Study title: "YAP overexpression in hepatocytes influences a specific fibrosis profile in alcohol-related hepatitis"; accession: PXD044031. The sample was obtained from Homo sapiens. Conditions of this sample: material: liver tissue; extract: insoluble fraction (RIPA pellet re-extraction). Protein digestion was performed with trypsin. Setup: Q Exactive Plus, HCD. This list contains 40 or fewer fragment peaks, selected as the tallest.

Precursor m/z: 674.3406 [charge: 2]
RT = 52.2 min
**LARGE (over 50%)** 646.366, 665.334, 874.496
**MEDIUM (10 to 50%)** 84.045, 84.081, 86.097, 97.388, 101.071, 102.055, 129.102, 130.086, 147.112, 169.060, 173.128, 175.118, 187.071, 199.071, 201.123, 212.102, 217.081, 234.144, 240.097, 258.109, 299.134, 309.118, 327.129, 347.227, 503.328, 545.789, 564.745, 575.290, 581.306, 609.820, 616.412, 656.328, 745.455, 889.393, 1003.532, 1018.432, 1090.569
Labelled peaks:
  84.045 imm. E-18
  84.081 imm. K-17
  86.097 imm. L/I
  102.055 a1
  129.102 y1-18
  130.086 y1-17
  147.112 y1
  169.060 b2-18
  173.128 int. LS-28
  187.071 b2
  199.071 int. SE-18
  201.123 int. LS
  217.081 int. SE
  234.144 y2
  240.097 b3-18
  258.109 b3
  327.129 b4-18
  347.227 y3
  503.328 y4
  545.789 y9^2+
  581.306 y10^2+
  609.820 y11^2+
  616.412 y5
  665.334 precursor-18^2+
  745.455 y6
  874.496 y7
  1003.532 y8
  1090.569 y9
Candidate sequences:
* EGASEEEIRLSK [firm]
Chemical formula: C55H94N16O23
Calculated monoisotopic mass: 1346.6678 Da
Precursor mass error: -0.8 ppm
Share of listed intensity explained: 71%
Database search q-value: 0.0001
Species: Homo sapiens